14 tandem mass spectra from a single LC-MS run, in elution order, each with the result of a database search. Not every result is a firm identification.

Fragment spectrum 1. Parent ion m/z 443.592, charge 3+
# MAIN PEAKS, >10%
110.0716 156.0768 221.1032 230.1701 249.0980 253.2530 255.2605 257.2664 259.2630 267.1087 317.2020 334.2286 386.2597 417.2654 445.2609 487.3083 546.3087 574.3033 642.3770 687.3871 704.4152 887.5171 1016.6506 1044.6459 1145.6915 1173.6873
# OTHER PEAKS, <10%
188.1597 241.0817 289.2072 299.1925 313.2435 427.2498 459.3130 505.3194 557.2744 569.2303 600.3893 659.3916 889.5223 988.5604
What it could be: {"(tmt)-SQEIK(tmt)EH": "99%"}
Fragment annotation:
m/z 156.0768: y1+
m/z 642.3770: y3+
m/z 317.2020: b1+
m/z 445.2609: b2+
m/z 574.3033: b3+
m/z 687.3871: b4+
m/z 1044.6459: b5+
m/z 1173.6873: b6+
m/z 267.1087: y2-H2O+
m/z 427.2498: b2-H2O+
m/z 557.2744: b3-NH3+
m/z 289.2072: a1+
m/z 417.2654: a2+
m/z 546.3087: a3+
m/z 659.3916: a4+
m/z 1016.6506: a5+
m/z 1145.6915: a6+
m/z 459.3130: internal K(tmt)E-CO
m/z 487.3083: internal K(tmt)E
m/z 600.3893: internal EIK(tmt)
m/z 110.0716: imm. H
m/z 230.1701: tag ion

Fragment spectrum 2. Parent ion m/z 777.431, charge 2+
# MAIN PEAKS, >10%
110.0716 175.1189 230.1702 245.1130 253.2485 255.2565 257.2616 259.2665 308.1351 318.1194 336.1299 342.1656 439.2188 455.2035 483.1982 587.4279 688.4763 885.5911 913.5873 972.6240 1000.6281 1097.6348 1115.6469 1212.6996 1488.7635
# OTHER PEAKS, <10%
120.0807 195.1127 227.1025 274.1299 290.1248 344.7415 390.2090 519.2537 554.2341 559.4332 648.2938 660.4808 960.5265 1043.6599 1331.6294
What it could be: {"(tmt)-K(tmt)TPQSDPPPE": "99%"}
Fragment annotation:
m/z 245.1130: y2+
m/z 342.1656: y3+
m/z 439.2188: y4+
m/z 587.4279: b1+
m/z 688.4763: b2+
m/z 913.5873: b4+
m/z 1000.6281: b5+
m/z 1115.6469: b6+
m/z 1212.6996: b7+
m/z 227.1025: y2-H2O+
m/z 1097.6348: b6-H2O+
m/z 559.4332: a1+
m/z 660.4808: a2+
m/z 885.5911: a4+
m/z 972.6240: a5+
m/z 230.1702: tag ion

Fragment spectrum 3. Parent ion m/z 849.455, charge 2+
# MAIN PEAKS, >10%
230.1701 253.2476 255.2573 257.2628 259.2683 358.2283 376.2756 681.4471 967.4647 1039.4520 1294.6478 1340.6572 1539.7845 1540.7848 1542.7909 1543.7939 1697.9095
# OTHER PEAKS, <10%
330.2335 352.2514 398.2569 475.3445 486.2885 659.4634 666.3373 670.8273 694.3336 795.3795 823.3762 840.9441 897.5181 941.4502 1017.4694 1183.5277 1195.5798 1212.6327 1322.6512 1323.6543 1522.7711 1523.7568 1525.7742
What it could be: {"(tmt)-QQGEETDAIVK(tmt) + a sodium ion in place of a proton (+21.982 Da) (site open)": "90%"}
Fragment annotation:
m/z 376.2756: y1+
m/z 475.3445: y2+
m/z 659.4634: y4+
m/z 897.5181: y6+
m/z 1212.6327: y9+
m/z 358.2283: b1+
m/z 486.2885: b2+
m/z 1039.4520: b7+
m/z 1322.6512: b10+
m/z 1323.6543: y10-NH3+
m/z 330.2335: a1+
m/z 1294.6478: a10+
m/z 840.9441: prec-NH3++
m/z 1697.9095: prec+
m/z 230.1701: tag ion

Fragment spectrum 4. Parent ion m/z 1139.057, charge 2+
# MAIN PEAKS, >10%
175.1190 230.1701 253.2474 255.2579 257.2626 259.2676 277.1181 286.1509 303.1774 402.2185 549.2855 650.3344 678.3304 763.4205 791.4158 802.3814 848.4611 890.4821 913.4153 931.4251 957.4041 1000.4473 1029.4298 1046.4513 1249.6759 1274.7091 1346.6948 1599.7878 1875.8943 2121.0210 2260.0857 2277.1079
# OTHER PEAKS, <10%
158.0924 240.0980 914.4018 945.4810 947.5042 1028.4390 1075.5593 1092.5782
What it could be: {"(tmt)-GDFELVGQRN(deam)ENQQEQR": "99%"}
Fragment annotation:
m/z 175.1190: y1+
m/z 303.1774: y2+
m/z 802.3814: y6+
m/z 931.4251: y7+
m/z 1046.4513: y8+
m/z 1599.7878: y13+
m/z 1875.8943: y15+
m/z 402.2185: b2+
m/z 549.2855: b3+
m/z 678.3304: b4+
m/z 791.4158: b5+
m/z 890.4821: b6+
m/z 947.5042: b7+
m/z 1075.5593: b8+
m/z 1346.6948: b10+
m/z 158.0924: y1-NH3+
m/z 286.1509: y2-NH3+
m/z 913.4153: y7-H2O+
m/z 914.4018: y7-NH3+
m/z 1028.4390: y8-H2O+
m/z 1029.4298: y8-NH3+
m/z 650.3344: a4+
m/z 763.4205: a5+
m/z 2277.1079: prec+
m/z 277.1181: internal FE
m/z 230.1701: tag ion

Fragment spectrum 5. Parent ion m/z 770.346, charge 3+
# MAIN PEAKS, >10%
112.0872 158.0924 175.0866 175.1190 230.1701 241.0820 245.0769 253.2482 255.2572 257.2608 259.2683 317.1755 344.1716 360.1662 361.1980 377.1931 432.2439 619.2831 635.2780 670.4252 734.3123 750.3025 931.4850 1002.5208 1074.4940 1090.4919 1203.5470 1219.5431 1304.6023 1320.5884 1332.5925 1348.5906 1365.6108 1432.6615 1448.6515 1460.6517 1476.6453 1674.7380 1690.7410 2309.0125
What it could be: {"(tmt)-W(ox)EREEDEEQVDEEWR": "65%", "(tmt)-WEREEDEEQVDEEW(ox)R": "5%"}
Localization is not certain.
Fragment annotation (best match):
m/z 175.1190: y1+
m/z 361.1980: y2+
m/z 619.2831: y4+
m/z 734.3123: y5+
m/z 432.2439: b1+
m/z 1090.4919: b6+
m/z 1219.5431: b7+
m/z 1348.5906: b8+
m/z 1476.6453: b9+
m/z 1690.7410: b11+
m/z 158.0924: y1-NH3+
m/z 344.1716: y2-NH3+
m/z 1320.5884: a8+
m/z 1448.6515: a9+
m/z 2309.0125: prec+
m/z 112.0872: imm. R-NH3
m/z 230.1701: tag ion

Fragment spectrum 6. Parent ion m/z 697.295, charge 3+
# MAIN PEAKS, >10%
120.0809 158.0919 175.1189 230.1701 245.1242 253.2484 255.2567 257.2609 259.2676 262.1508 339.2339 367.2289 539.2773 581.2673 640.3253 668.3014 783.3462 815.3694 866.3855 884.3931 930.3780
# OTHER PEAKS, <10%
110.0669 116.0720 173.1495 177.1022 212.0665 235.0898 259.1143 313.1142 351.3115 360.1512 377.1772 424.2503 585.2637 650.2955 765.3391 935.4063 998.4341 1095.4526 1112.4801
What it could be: no confident match

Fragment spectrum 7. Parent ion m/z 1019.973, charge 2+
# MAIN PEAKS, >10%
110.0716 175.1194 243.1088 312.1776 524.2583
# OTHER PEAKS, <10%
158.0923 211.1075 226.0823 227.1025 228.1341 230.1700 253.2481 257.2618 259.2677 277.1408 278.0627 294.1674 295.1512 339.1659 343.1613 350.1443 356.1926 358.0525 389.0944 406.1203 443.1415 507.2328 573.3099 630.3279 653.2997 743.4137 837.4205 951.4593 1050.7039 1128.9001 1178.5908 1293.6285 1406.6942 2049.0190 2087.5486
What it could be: {"LNQC[+45.9877]QLDNINALEPDHR": "90%"}
Fragment annotation:
m/z 175.1194: y1+
m/z 312.1776: y2+
m/z 524.2583: y4+
m/z 653.2997: y5+
m/z 837.4205: y7+
m/z 951.4593: y8+
m/z 1178.5908: y10+
m/z 1293.6285: y11+
m/z 1406.6942: y12+
m/z 228.1341: b2+
m/z 356.1926: b3+
m/z 158.0923: y1-NH3+
m/z 294.1674: y2-H2O+
m/z 295.1512: y2-NH3+
m/z 507.2328: y4-NH3+
m/z 211.1075: b2-NH3+
m/z 339.1659: b3-NH3+
m/z 227.1025: internal EP
m/z 243.1088: internal NQ
m/z 278.0627: internal QC[+45.9877]
m/z 343.1613: internal LDN
m/z 350.1443: internal PDH
m/z 406.1203: internal QC[+45.9877]Q
m/z 110.0716: imm. H

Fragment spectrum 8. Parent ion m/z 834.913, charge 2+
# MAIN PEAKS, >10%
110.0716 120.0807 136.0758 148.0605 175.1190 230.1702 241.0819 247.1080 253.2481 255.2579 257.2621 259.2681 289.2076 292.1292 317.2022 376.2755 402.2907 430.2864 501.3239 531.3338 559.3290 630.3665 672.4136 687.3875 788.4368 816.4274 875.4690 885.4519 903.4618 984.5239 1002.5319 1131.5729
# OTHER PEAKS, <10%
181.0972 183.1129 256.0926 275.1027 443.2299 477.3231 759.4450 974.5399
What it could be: {"(tmt)-SLAEGESVEYQVE": "99%"}
Fragment annotation:
m/z 148.0605: y1+
m/z 317.2022: b1+
m/z 430.2864: b2+
m/z 501.3239: b3+
m/z 630.3665: b4+
m/z 687.3875: b5+
m/z 816.4274: b6+
m/z 903.4618: b7+
m/z 1002.5319: b8+
m/z 1131.5729: b9+
m/z 885.4519: b7-H2O+
m/z 984.5239: b8-H2O+
m/z 289.2076: a1+
m/z 402.2907: a2+
m/z 788.4368: a6+
m/z 875.4690: a7+
m/z 974.5399: a8+
m/z 136.0758: imm. Y
m/z 230.1702: tag ion

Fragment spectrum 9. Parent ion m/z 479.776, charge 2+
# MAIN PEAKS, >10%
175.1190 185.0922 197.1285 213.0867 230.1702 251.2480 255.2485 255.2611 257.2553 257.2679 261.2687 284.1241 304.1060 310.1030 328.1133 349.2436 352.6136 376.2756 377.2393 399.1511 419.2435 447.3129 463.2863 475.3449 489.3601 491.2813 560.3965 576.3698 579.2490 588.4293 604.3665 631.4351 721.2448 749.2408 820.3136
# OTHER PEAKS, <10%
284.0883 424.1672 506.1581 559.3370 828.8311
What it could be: {"DPDALAK(tmt)": "99%"}
Fragment annotation:
m/z 376.2756: y1+
m/z 447.3129: y2+
m/z 560.3965: y3+
m/z 631.4351: y4+
m/z 213.0867: b2+
m/z 328.1133: b3+
m/z 399.1511: b4+
m/z 310.1030: b3-H2O+
m/z 185.0922: a2+
m/z 284.1241: internal PDA
m/z 230.1702: tag ion

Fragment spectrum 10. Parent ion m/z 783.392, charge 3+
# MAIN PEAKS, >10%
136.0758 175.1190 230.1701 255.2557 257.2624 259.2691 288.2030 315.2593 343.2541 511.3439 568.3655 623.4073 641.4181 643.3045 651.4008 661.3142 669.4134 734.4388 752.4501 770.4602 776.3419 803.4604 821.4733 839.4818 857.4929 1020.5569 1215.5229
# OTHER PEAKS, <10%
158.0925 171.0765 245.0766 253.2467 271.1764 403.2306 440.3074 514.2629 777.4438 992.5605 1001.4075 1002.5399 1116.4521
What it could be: {"(tmt)-IPAGTTSYLVN(-nh3)QDDEEDLR": "15%", "(tmt)-LPAGTTSYLVN(-nh3)QDDEEDLR": "15%"}
The I/L forms fit the peaks equally well.
Fragment annotation (best match):
m/z 175.1190: y1+
m/z 288.2030: y2+
m/z 403.2306: y3+
m/z 661.3142: y5+
m/z 776.3419: y6+
m/z 1116.4521: y9+
m/z 1215.5229: y10+
m/z 343.2541: b1+
m/z 440.3074: b2+
m/z 511.3439: b3+
m/z 568.3655: b4+
m/z 669.4134: b5+
m/z 770.4602: b6+
m/z 857.4929: b7+
m/z 1020.5569: b8+
m/z 158.0925: y1-NH3+
m/z 271.1764: y2-NH3+
m/z 514.2629: y4-H2O+
m/z 643.3045: y5-H2O+
m/z 1001.4075: y8-H2O+
m/z 651.4008: b5-H2O+
m/z 752.4501: b6-H2O+
m/z 839.4818: b7-H2O+
m/z 1002.5399: b8-H2O+
m/z 315.2593: a1+
m/z 641.4181: a5+
m/z 992.5605: a8+
m/z 245.0766: internal DE
m/z 136.0758: imm. Y
m/z 230.1701: tag ion

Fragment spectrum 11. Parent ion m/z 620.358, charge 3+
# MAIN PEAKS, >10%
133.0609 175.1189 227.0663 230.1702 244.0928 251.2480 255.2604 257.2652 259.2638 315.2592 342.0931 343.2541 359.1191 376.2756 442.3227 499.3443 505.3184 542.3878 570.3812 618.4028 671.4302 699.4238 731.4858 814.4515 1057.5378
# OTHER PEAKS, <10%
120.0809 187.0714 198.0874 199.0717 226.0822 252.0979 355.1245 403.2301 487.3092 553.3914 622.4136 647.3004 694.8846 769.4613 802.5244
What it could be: {"(tmt)-IVGAEN(deam)QDAILEK(tmt)": "98%"}
Fragment annotation:
m/z 376.2756: y1+
m/z 505.3184: y2+
m/z 618.4028: y3+
m/z 731.4858: y4+
m/z 802.5244: y5+
m/z 343.2541: b1+
m/z 442.3227: b2+
m/z 499.3443: b3+
m/z 570.3812: b4+
m/z 699.4238: b5+
m/z 814.4515: b6+
m/z 1057.5378: b8+
m/z 487.3092: y2-H2O+
m/z 315.2592: a1+
m/z 542.3878: a4+
m/z 671.4302: a5+
m/z 187.0714: internal DA
m/z 244.0928: internal N(deam)Q
m/z 359.1191: internal N(deam)QD
m/z 230.1702: tag ion

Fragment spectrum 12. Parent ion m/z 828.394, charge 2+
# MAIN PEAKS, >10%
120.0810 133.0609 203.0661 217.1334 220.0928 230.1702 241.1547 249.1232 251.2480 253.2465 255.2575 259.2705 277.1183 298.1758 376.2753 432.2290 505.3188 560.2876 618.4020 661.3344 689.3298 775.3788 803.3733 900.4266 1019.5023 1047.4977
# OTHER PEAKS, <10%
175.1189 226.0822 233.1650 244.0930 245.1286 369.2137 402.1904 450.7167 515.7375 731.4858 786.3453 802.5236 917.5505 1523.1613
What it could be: {"(tmt)-SDQENPFIFESN": "99%"}
Fragment annotation:
m/z 133.0609: y1+
m/z 220.0928: y2+
m/z 432.2290: b2+
m/z 560.2876: b3+
m/z 689.3298: b4+
m/z 803.3733: b5+
m/z 900.4266: b6+
m/z 1047.4977: b7+
m/z 203.0661: y2-NH3+
m/z 786.3453: b5-NH3+
m/z 661.3344: a4+
m/z 775.3788: a5+
m/z 1019.5023: a7+
m/z 217.1334: internal PF-CO
m/z 244.0930: internal DQ
m/z 245.1286: internal PF
m/z 249.1232: internal FE-CO
m/z 277.1183: internal FE
m/z 120.0810: imm. F
m/z 230.1702: tag ion

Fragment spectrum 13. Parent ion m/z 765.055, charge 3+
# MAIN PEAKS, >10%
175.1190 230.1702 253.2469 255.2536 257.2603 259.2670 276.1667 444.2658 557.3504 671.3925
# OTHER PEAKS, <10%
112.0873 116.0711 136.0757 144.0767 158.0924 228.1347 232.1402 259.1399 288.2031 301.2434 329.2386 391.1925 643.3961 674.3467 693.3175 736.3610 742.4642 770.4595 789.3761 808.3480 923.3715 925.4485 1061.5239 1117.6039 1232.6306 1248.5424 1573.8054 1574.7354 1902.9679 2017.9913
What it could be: {"(tmt)-VDLNVPLDDNLNITDDTR, carrying a sodium ion in place of a proton (+21.982 Da) at an undetermined site": "90%"}
Fragment annotation:
m/z 175.1190: y1+
m/z 276.1667: y2+
m/z 391.1925: y3+
m/z 1061.5239: y9+
m/z 925.4485: y16++
m/z 329.2386: b1+
m/z 444.2658: b2+
m/z 557.3504: b3+
m/z 671.3925: b4+
m/z 770.4595: b5+
m/z 1117.6039: b8+
m/z 1232.6306: b9+
m/z 1573.8054: b12+
m/z 1902.9679: b15+
m/z 2017.9913: b16+
m/z 158.0924: y1-NH3+
m/z 259.1399: y2-NH3+
m/z 301.2434: a1+
m/z 643.3961: a4+
m/z 742.4642: a5+
m/z 228.1347: internal LN
m/z 112.0873: imm. R-NH3
m/z 230.1702: tag ion

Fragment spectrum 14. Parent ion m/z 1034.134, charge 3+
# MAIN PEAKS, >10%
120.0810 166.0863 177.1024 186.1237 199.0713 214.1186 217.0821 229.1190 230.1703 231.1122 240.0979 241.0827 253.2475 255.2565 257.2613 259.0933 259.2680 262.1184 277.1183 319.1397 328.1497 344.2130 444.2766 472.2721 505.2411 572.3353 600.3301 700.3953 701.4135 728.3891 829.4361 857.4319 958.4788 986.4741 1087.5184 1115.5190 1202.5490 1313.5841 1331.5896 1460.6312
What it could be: {"(tmt)-GGQQQEEESEEQNEGNSVLSGFNVEF": "90%"}
Fragment annotation:
m/z 166.0863: y1+
m/z 344.2130: b2+
m/z 472.2721: b3+
m/z 600.3301: b4+
m/z 728.3891: b5+
m/z 857.4319: b6+
m/z 986.4741: b7+
m/z 1115.5190: b8+
m/z 1202.5490: b9+
m/z 1331.5896: b10+
m/z 1460.6312: b11+
m/z 277.1183: y2-H2O+
m/z 1313.5841: b10-H2O+
m/z 444.2766: a3+
m/z 572.3353: a4+
m/z 700.3953: a5+
m/z 829.4361: a6+
m/z 958.4788: a7+
m/z 1087.5184: a8+
m/z 186.1237: internal NV-CO
m/z 199.0713: internal ES-H2O
m/z 214.1186: internal NV
m/z 217.0821: internal ES
m/z 229.1190: internal VE
m/z 241.0827: internal EE-H2O
m/z 259.0933: internal EE
m/z 262.1184: internal FN
m/z 319.1397: internal GFN
m/z 120.0810: imm. F
m/z 230.1703: tag ion

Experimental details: The sample is from Lathyrus oleraceus subsp. oleraceus. Sample conditions: material: seed protein isolate. The protein sample was treated with trypsin for digestion. Measurements were performed with Q Exactive as the instrument.